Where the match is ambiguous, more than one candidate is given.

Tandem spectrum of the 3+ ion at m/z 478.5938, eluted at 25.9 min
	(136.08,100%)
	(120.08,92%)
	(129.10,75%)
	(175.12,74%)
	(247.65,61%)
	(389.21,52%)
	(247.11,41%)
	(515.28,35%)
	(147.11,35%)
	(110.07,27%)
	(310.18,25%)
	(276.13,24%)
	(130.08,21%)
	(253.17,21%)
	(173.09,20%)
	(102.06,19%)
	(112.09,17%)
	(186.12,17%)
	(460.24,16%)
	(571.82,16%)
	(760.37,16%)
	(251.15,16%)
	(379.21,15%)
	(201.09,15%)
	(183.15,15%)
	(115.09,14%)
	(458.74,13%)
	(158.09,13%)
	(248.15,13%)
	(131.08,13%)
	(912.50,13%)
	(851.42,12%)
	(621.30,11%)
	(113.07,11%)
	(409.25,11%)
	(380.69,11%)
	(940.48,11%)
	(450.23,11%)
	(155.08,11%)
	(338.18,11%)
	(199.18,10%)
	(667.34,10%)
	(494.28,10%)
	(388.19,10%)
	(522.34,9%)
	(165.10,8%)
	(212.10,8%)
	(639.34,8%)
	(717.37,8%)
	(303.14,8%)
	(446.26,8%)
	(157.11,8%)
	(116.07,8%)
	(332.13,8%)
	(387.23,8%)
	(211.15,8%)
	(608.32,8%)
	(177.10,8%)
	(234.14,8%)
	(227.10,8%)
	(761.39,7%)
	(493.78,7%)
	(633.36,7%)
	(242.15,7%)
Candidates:
* (pyro)-QYLLRPGEYRR, probability 0.90
Modifications: cyclisation to pyroglutamate on the N-terminus
Calculated mass: 1432.7575 Da
Error: +1.4 ppm
Observed mass: 1432.760 Da
Residues the ladder does not order: Q1-Y2, L4-R5, P6-E8, Y9-R10
What each peak is: 102.06: imm E; 112.09: imm R-17; 136.08: imm Y; 158.09: y1-17; 175.12: y1; 247.11: a2; 247.65: y3(2+); 380.69: y6-17(2+); 387.23: y9(3+); 388.19: b3; 389.21: y6(2+); 458.74: y7-17(2+); 494.28: y3; 515.28: y8-17(2+); 571.82: y9-17(2+); 760.37: y6-17; 912.50: a8; 940.48: b8

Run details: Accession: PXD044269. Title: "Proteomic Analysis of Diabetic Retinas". The sample material stems from Mus musculus. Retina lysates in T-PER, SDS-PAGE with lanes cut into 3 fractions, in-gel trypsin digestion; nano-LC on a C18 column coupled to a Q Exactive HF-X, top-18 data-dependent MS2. Sample details: strain: C57BL/6J; material: retina; extract: global proteome (no glycan enrichment). The protease here was trypsin. Fragmentation used: HCD.